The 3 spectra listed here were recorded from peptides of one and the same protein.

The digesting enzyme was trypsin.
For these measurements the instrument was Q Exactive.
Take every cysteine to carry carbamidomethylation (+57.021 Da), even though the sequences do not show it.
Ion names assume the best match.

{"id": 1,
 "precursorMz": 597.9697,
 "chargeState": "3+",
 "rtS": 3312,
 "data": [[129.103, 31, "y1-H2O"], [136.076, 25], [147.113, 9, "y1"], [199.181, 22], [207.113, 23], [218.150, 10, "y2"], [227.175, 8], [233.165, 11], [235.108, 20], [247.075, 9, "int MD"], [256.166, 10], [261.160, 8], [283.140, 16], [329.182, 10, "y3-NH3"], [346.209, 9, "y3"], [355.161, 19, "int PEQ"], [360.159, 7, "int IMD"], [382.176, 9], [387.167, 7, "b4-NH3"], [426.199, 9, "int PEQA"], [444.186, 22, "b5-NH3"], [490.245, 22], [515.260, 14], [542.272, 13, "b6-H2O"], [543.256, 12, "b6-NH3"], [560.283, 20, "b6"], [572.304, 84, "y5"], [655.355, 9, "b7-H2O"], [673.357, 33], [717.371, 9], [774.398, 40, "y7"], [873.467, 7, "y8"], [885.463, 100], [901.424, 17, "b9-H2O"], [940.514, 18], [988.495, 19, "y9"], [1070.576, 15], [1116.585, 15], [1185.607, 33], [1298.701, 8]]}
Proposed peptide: QFAGGVIMDVTTPEQAK (0.99)

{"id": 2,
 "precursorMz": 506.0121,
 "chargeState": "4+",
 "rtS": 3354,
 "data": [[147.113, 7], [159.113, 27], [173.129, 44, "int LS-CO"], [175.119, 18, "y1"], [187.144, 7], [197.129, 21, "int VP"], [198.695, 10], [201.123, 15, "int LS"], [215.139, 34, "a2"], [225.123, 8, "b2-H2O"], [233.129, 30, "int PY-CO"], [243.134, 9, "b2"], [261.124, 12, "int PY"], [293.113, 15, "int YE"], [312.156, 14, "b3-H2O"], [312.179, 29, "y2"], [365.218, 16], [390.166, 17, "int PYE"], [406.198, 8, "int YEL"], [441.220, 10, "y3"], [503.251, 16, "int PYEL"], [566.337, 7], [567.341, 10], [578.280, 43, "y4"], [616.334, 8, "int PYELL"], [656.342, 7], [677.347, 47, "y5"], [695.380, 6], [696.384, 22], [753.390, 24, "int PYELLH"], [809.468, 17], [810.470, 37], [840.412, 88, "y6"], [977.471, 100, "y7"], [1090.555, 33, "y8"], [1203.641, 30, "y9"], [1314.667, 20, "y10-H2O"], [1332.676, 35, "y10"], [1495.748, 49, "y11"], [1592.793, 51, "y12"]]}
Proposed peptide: ELSVPYELLHYVHEHR (0.99)

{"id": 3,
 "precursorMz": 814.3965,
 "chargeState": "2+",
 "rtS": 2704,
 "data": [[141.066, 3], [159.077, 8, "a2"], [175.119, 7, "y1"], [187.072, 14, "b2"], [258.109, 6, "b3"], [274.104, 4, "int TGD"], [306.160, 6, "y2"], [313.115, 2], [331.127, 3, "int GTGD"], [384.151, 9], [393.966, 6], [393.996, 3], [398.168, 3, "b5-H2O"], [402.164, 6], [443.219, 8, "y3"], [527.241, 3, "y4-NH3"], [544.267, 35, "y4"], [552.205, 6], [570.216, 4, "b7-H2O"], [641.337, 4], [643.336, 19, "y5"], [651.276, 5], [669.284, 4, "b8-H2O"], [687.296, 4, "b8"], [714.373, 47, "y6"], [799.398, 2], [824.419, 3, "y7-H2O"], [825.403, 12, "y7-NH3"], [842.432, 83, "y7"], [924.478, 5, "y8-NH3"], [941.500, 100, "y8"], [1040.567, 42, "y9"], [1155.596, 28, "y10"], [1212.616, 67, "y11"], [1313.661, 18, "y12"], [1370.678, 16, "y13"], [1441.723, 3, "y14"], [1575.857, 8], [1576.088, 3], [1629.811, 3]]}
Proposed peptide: GEAGTGDVVQAVTHMR (0.99)

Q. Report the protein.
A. Pyridoxal 5'-phosphate synthase subunit PdxS (pdxS, A0A0B7GZH6, Treponema phagedenis).

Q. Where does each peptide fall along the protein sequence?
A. QFAGGVIMDVTTPEQAK (10-26), GEAGTGDVVQAVTHMR (144-159), ELSVPYELLHYVHEHR (182-197).

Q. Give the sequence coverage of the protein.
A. 17% coverage, from 49 of 286 residues.